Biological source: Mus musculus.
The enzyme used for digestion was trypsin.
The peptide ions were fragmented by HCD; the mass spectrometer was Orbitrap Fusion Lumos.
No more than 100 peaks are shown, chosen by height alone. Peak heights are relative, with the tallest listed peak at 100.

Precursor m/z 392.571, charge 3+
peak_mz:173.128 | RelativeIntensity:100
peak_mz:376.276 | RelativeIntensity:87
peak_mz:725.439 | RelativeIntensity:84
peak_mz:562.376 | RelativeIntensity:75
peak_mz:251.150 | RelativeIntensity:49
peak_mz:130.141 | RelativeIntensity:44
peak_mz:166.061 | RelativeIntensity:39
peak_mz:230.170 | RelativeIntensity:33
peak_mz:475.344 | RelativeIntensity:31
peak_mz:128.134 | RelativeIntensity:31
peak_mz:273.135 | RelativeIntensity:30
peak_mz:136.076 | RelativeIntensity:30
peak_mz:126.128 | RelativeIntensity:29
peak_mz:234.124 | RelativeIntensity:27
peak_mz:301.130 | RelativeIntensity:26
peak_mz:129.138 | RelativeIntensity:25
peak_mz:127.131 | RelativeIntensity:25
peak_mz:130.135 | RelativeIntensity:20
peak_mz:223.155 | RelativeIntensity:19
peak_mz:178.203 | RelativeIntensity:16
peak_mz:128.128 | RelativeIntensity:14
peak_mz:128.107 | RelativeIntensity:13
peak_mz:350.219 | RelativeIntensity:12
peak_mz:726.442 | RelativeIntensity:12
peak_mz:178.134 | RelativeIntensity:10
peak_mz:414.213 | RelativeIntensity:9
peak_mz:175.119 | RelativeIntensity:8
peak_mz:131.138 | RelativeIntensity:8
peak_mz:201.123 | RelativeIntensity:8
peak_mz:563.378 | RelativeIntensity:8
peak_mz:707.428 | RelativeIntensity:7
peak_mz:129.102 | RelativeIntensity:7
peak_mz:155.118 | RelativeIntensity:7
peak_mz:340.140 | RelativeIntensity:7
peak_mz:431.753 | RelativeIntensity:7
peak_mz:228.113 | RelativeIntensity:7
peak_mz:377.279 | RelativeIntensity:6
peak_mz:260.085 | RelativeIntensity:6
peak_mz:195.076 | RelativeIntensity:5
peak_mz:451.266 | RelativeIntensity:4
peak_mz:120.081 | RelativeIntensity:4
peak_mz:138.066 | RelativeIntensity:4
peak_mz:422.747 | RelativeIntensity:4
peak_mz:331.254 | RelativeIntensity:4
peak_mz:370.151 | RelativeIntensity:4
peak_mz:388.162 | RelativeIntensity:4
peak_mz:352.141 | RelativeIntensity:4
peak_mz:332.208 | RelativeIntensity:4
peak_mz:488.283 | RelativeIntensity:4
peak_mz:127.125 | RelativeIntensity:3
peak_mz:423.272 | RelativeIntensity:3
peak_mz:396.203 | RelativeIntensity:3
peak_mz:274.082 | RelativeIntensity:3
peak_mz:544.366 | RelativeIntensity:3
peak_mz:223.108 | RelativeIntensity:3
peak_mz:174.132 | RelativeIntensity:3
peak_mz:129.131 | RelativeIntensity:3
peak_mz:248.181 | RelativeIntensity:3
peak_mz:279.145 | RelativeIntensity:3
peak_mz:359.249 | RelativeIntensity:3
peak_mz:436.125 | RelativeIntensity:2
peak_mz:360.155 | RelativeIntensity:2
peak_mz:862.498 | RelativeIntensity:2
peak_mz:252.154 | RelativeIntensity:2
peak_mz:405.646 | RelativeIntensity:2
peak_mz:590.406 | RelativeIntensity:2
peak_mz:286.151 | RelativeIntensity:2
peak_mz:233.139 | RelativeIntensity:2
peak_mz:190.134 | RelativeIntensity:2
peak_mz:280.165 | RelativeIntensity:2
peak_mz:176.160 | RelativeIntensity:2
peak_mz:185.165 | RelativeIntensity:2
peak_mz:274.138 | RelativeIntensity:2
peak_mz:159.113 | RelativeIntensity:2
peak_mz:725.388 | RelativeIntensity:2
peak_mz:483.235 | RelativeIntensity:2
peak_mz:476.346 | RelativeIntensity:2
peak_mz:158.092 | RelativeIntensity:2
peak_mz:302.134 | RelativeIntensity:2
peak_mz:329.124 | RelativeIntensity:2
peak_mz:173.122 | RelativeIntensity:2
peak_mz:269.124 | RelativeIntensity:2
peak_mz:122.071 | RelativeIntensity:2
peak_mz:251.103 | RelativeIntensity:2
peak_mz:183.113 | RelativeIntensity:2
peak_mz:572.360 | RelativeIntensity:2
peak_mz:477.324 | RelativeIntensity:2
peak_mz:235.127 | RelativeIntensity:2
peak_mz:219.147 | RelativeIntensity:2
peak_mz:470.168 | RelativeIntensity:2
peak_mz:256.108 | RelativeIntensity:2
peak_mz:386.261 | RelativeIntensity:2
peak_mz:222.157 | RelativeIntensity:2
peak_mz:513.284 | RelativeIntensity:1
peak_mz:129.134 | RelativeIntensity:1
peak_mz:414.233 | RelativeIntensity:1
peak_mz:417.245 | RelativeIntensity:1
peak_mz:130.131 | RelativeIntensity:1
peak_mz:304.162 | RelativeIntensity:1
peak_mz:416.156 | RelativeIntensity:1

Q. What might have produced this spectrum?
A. TVIHYSVK[+229.1629]
Match probability: 99%

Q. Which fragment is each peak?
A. 126.128 = reporter ion | 127.125 = reporter ion | 127.131 = reporter ion | 128.128 = reporter ion | 128.134 = reporter ion | 129.131 = reporter ion | 129.134 = reporter ion | 129.138 = reporter ion | 130.131 = reporter ion | 130.135 = reporter ion | 130.141 = reporter ion | 131.138 = reporter ion | 136.076 = imm(Y) | 173.128 = a2 | 174.132 = a2 isotope | 183.113 = b2-H2O | 201.123 = b2 | 223.108 = internal YS-CO | 223.155 = internal IH-CO | 230.170 = tag ion | 251.103 = internal YS | 251.150 = internal IH | 252.154 = internal IH isotope | 273.135 = internal HY-CO | 274.138 = internal HY-CO isotope | 301.130 = internal HY | 302.134 = internal HY isotope | 350.219 = internal VIH | 359.249 = y1-NH3 | 370.151 = internal HYS-H2O | 376.276 = y1 | 377.279 = y1 isotope | 388.162 = internal HYS | 414.213 = internal IHY | 422.747 = y5-H2O²⁺ | 423.272 = a4 | 431.753 = y5²⁺ | 451.266 = b4 | 475.344 = y2 | 476.346 = y2 isotope | 513.284 = internal VIHY | 544.366 = y3-H2O | 562.376 = y3 | 563.378 = y3 isotope | 707.428 = y4-H2O | 725.439 = y4 | 726.442 = y4 isotope | 862.498 = y5

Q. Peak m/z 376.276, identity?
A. The ion observed at m/z 376.276 is y1. It represents the last residue (K), charge 1+.

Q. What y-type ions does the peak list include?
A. y1, y2, y3, y4 and y5.

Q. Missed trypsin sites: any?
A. None present.